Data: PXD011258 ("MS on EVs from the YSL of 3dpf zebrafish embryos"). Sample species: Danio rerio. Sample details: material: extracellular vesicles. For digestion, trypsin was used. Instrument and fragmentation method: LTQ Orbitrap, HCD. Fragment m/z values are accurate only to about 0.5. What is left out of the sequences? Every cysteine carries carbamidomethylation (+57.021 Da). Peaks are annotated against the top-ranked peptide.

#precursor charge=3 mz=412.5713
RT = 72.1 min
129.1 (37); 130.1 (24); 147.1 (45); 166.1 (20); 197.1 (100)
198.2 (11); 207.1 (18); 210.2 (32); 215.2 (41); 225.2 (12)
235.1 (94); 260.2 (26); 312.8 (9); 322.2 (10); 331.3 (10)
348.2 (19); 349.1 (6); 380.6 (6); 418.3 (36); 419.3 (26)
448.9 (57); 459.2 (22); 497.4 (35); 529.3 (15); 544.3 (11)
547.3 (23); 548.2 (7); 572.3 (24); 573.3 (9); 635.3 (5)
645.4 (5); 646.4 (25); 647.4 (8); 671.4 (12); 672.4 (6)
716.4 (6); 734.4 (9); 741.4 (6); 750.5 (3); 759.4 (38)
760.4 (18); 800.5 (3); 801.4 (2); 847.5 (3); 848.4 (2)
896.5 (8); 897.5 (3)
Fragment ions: 147.1 y1 +K; 260.2 y2 +L; 331.3 y3 +A; 166.1 y3^2+; 418.3 y4 +S; 547.3 y5 +E; 646.4 y6 +V; 759.4 y7 +L; 896.5 y8 +H; 448.9 y8^2+; 497.4 y9^2+ +P; 129.1 y1-18; 529.3 y5-18; 741.4 y7-18; 225.2 b2-18; 322.2 b3-18; 459.2 b4-18; 572.3 b5-18; 671.4 b6-18; 800.5 b7-18; 215.2 a2; 548.2 y5 13C; 573.3 b5-18 13C; 647.4 y6 13C; 672.4 b6-18 13C; 760.4 y7 13C; 801.4 b7-18 13C; 897.5 y8 13C
Peptide matches:
#1 ELPHLVESALK	high, 99%
Modified residues: none
Chemical formula: C56H94N14O17
Theoretical neutral mass: 1234.6921 Da
Precursor error: -0.1 ppm
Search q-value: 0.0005
Measured neutral mass: 1234.692 Da
Residues whose order the peaks leave open: E1-L2